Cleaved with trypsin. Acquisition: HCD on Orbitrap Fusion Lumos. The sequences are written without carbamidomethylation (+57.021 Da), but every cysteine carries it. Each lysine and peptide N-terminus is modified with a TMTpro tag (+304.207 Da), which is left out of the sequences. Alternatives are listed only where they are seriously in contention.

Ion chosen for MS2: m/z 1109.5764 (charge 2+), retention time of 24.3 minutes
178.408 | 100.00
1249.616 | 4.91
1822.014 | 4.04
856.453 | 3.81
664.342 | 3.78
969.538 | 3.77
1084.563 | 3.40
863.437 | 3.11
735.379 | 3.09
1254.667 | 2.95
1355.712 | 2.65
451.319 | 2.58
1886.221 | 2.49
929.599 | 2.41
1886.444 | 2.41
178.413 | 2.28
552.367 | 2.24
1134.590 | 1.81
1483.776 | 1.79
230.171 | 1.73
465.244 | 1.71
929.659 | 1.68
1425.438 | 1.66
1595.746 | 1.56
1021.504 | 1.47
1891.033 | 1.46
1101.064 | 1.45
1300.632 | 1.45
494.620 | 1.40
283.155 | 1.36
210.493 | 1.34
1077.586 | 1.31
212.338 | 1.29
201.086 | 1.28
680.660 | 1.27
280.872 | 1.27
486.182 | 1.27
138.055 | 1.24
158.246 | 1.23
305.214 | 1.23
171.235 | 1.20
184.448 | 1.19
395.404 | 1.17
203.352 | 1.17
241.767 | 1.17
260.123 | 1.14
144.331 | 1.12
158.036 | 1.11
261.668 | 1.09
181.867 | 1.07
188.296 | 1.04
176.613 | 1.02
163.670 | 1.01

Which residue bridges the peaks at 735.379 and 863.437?
The gap comes to 128.058. The residue that fits is glutamine (Q), residue mass 128.059.

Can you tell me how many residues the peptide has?
Its length is 15 residues.

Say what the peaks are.
y1 +K 451.319, y2 +T 552.367, y5 +SGC 856.453, y6 +L 969.538, y7 +D 1084.563, y9 +GI 1254.667, y10 +T 1355.712, y11 +Q 1483.776, b1 +C 465.244, b3 +AQ 664.342, b4 +A 735.379, b5 +Q 863.437, b7 +TG 1021.504, b8 +I 1134.590, b9 +D 1249.616, precursor-NH3^2+ 1101.064, cleaved tag 305.214

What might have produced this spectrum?
CAQAQTGIDLSGCTK
Confidence: high, 99%

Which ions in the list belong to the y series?
y1, y2, y5, y6, y7, y9, y10 and y11.

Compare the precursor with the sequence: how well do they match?
The mass error is +0.2 ppm, as the calculated m/z is 1109.5762.